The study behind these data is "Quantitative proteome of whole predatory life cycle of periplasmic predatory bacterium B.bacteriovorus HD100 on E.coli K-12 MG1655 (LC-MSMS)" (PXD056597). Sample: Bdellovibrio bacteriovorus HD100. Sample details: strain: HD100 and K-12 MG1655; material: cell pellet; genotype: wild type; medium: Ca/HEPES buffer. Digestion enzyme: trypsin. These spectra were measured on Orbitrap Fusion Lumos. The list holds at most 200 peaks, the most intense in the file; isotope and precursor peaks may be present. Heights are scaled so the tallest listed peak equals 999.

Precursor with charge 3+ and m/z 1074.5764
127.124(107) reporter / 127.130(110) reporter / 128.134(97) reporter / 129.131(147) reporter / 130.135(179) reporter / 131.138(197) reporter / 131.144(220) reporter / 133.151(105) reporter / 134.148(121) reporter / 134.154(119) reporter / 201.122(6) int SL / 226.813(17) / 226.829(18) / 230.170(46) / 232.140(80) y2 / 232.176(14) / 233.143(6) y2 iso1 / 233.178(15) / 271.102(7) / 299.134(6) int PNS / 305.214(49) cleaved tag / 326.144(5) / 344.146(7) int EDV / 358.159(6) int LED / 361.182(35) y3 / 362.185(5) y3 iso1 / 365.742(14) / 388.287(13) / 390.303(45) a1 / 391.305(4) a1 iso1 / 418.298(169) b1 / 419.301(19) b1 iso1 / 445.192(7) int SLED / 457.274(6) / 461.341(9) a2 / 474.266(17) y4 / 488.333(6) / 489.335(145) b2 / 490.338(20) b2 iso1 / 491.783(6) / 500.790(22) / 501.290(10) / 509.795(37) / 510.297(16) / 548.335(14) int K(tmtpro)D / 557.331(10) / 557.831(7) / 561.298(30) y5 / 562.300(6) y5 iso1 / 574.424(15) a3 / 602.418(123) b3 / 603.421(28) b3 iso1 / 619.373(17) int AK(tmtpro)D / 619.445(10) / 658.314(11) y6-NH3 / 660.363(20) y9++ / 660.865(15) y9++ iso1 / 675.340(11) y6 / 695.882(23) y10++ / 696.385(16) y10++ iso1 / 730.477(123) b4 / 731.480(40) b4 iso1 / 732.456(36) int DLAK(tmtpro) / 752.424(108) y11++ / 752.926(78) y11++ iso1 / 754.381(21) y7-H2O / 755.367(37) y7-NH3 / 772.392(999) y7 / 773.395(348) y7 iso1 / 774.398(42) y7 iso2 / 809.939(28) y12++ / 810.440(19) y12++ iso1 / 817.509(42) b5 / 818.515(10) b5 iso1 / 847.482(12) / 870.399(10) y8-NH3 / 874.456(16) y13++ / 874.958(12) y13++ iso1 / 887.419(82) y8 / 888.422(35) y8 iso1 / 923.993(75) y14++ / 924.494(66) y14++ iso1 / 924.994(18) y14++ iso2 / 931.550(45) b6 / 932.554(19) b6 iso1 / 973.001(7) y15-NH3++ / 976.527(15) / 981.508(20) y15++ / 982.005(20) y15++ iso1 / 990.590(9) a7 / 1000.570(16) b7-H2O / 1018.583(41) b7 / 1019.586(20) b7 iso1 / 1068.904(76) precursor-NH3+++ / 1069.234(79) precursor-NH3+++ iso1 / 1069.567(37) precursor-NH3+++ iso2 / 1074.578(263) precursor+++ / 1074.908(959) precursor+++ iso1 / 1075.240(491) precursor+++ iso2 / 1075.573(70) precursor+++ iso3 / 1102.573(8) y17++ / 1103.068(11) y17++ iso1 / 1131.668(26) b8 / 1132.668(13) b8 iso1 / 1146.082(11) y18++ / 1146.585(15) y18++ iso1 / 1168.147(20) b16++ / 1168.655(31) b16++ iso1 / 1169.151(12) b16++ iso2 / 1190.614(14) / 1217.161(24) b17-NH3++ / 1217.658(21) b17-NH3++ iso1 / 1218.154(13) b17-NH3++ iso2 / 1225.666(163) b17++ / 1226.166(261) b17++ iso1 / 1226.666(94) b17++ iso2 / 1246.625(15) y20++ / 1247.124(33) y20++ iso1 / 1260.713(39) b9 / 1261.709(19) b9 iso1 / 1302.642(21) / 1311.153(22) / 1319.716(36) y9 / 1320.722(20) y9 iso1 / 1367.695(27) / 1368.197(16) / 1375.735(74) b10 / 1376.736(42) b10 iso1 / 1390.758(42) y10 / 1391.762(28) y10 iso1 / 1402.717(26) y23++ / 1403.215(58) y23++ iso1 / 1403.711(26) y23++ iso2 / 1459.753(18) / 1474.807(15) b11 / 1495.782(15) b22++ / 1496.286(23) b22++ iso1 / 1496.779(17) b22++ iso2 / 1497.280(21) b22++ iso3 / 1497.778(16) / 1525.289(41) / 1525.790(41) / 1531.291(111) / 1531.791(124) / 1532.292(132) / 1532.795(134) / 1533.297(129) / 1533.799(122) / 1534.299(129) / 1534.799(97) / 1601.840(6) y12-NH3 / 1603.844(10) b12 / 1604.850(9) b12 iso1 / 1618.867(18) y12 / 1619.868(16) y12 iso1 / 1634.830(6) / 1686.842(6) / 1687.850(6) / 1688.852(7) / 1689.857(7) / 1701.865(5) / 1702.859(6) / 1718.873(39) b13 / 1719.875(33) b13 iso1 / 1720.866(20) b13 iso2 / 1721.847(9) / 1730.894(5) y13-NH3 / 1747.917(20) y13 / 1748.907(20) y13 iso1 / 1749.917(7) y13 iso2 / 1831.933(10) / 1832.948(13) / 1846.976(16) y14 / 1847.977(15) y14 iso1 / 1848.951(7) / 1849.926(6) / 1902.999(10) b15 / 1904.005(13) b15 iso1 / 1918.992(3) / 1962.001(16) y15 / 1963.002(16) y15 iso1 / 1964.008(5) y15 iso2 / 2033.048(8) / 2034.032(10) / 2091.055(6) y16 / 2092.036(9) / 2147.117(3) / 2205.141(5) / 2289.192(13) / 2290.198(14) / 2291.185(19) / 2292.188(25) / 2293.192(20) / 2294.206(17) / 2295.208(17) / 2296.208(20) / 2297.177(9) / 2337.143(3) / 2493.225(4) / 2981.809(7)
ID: (tmtpro)-LALQSNSLEDVEDLAK(tmtpro)DPNSIEGR
Confidence in the match: 0.99
PTMs: a TMTpro tag on the N-terminus and a TMTpro tag on K16; Error: +0.0 ppm; Source protein: TolQ protein (tolQ, Q6MQI9); Protein positions: 55-78; Species: Bdellovibrio bacteriovorus; Precursor neutral mass: 3220.707 Da